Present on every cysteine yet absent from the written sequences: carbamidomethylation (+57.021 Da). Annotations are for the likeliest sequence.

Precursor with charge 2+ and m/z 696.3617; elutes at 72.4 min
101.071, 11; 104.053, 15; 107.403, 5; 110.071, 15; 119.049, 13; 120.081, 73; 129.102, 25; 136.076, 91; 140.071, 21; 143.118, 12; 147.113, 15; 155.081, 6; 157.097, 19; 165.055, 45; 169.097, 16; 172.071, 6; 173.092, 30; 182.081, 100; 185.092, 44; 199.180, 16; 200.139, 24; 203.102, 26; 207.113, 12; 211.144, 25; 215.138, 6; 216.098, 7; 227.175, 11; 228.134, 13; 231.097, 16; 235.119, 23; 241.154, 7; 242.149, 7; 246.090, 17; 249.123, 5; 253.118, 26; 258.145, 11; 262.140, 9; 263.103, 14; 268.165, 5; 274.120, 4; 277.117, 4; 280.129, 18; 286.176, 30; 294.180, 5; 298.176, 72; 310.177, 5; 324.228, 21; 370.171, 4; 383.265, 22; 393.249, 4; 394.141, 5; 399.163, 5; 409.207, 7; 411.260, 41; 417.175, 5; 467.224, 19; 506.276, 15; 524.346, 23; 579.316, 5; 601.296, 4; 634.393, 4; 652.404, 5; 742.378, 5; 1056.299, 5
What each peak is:
182.081  y1 +Y
253.118  y2 +A
185.092  b2 +SP
298.176  b3 +I
411.260  b4 +I
524.346  b5 +L
652.404  b6 +Q
393.249  b4-18
634.393  b6-18
157.097  a2
383.265  a4
324.228  internal PII
101.071  immonium Q
136.076  immonium Y
Peptide: SPIILQTSNGGAAY (99%)
Calculated monoisotopic mass: 1390.7092 Da | Backbone bonds with an ion: 7 of 13 | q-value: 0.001 | Protein's organism: Saccharomyces cerevisiae | Precursor neutral mass: 1390.709 Da | Specificity: one end was not made by the enzyme

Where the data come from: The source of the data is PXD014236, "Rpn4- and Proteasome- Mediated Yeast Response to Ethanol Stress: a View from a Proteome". In terms of species, the sample is from Saccharomyces cerevisiae. Proteins were proteolysed with trypsin. Measurements were performed with Q Exactive HF as the instrument.